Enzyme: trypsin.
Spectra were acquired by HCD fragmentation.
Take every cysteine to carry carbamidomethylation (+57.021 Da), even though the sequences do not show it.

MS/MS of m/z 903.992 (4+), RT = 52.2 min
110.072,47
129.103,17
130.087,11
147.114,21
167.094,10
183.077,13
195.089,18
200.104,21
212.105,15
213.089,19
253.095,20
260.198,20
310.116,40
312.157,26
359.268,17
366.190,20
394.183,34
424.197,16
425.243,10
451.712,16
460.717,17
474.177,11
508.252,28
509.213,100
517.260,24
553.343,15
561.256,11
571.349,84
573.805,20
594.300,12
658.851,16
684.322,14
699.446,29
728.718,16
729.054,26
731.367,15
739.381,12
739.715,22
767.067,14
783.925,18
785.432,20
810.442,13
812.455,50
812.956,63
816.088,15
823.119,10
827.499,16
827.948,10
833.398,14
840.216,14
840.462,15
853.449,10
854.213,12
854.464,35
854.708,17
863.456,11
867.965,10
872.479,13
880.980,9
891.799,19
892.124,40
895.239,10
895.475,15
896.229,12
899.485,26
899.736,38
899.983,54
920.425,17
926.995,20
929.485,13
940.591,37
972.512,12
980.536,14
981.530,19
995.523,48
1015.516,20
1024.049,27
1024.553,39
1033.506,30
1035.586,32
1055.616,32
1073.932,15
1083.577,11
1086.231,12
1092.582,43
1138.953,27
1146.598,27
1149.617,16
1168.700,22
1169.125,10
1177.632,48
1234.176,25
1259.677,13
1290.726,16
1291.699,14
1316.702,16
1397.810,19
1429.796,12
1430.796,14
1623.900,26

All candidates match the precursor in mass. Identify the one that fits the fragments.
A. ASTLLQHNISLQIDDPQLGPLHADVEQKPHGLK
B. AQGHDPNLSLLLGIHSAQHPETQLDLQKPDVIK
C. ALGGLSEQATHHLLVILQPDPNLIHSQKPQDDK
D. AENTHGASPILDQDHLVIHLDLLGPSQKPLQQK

B; AQGHDPNLSLLLGIHSAQHPETQLDLQKPDVIK. Series b and y, matched ions: 3 for A, 45 for B, 4 for C and 1 for D.

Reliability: 99%
Labelled peaks: 147.114 = y1, 260.198 = y2, 359.268 = y3, 571.349 = y5, 699.446 = y6, 827.499 = y7, 940.591 = y8, 1055.616 = y9, 1168.700 = y10, 1397.810 = y12, 1623.900 = y14, 812.455 = y14^2, 880.980 = y15^2, 980.536 = y17^2, 1024.049 = y18^2, 1092.582 = y19^2, 728.718 = y19^3, 1177.632 = y21^2, 785.432 = y21^3, 1234.176 = y22^2, 823.119 = y22^3, 1290.726 = y23^2, 1035.586 = y28^3, 1073.932 = y29^3, 854.213 = y31^4, 200.104 = b2, 394.183 = b4, 509.213 = b5, 833.398 = b8, 920.425 = b9, 460.717 = b9^2, 1033.506 = b10, 517.260 = b10^2, 1146.598 = b11, 573.805 = b11^2, 1259.677 = b12, 1316.702 = b13, 658.851 = b13^2, 1429.796 = b14, 783.925 = b15^2, 926.995 = b18^2, 995.523 = b19^2, 739.381 = b21^3, 853.449 = b24^3, 891.799 = b25^3, 929.485 = b26^3, 129.103 = y1-H2O, 130.087 = y1-NH3, 553.343 = y5-H2O, 872.479 = y15-NH3^2, 1083.577 = y19-H2O^2, 1169.125 = y21-NH3^2, 183.077 = b2-NH3, 451.712 = b9-H2O^2, 1015.516 = b10-H2O, 508.252 = b10-H2O^2, 366.190 = a4, 899.485 = precursor-H2O^4, 899.736 = precursor-NH3^4, 167.094 = int. GH-CO, 195.089 = int. GH, 212.105 = int. PN, 213.089 = int. DP, 253.095 = int. HD, 310.116 = int. GHD, 312.157 = int. PDV, 424.197 = int. HSAQ, 425.243 = int. PDVI, 684.322 = int. PETQLD, 110.072 = imm H, 729.054 = y19^3 iso1, 739.715 = b21^3 iso1, 812.956 = y14^2 iso1, 854.464 = y31^4 iso1, 854.708 = y31^4 iso2, 899.983 = precursor-NH3^4 iso1, 1024.553 = y18^2 iso1, 1430.796 = b14 iso1